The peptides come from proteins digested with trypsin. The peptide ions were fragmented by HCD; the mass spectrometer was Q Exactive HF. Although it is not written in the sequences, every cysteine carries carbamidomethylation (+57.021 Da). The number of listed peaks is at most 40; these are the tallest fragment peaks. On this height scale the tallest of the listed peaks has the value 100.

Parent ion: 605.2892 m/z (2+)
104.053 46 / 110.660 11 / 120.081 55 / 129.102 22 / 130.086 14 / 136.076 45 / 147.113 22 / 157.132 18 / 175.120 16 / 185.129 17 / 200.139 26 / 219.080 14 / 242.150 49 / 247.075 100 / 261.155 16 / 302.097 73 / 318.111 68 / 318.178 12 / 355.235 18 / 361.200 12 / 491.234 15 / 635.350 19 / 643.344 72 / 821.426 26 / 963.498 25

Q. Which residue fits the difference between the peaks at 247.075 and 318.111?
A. Gap: 71.036 | Match: alanine (A) | Residue mass: 71.037

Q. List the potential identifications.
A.
  MDAAWNFINK - 99%

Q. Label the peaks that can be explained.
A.
247.075 b2
318.111 b3
120.081 immonium F
104.053 immonium M
821.426 y6
963.498 y8
129.102 y1-H2O
147.113 y1
635.350 y5
261.155 y2
130.086 y1-NH3
219.080 a2
318.178 y5++

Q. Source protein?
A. Valine--tRNA ligase (valS, A0A3Q8CC64, Liquorilactobacillus nagelii), residues 574 to 583 (other genes whose proteins hold it: 1).

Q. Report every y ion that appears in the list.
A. y1, y2, y5, y6 and y8.

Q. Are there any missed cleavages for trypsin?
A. None.

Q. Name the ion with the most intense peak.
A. The m/z 247.075 peak is b2, meaning the first 2 residues (MD), charge 1+.